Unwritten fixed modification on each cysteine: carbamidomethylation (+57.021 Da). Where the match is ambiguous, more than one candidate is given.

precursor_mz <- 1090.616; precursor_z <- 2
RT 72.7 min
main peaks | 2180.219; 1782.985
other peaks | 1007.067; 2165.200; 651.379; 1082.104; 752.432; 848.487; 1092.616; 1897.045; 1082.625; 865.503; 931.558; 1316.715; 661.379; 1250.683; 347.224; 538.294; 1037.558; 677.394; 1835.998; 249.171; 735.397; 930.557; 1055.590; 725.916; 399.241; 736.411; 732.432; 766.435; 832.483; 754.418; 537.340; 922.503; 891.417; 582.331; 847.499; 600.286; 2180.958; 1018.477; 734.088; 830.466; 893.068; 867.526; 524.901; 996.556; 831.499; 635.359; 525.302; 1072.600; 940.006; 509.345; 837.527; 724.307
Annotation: y3 +VTK = 347.224, y7 = 661.379, y8 +A = 732.432, y9 +V = 831.499, y10 +V = 930.557, y19 = 1782.985, y20 +N = 1897.045, b7 = 651.379, b8 +T = 752.432, b9 +I = 865.503, b11 +GD = 1037.558, b13 +NV = 1250.683, y20-H2O++ = 940.006, y21-H2O++ = 996.556, b8-NH3 = 735.397, b9-H2O = 847.499, b9-NH3 = 848.487, parent-NH3++ = 1082.104, parent = 2180.219, int PGVTIG = 525.302
Candidates:
* AVINPGVTIGDNVVVASGAVVTK - firm
PTMs: none
Formula: C96H166N26O31
Neutral mass: 2179.217 Da

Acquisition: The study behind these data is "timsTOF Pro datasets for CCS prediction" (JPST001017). The sample analysed here came from Escherichia coli. Tryptic digest of Escherichia coli proteins was fractionated by strong cation exchange (SCX) StageTips and measured on a trapped ion mobility instrument. The data serve to test a model that predicts peptide collision cross section (CCS) values. The enzyme used for digestion was trypsin. Data acquired on timsTOF Pro.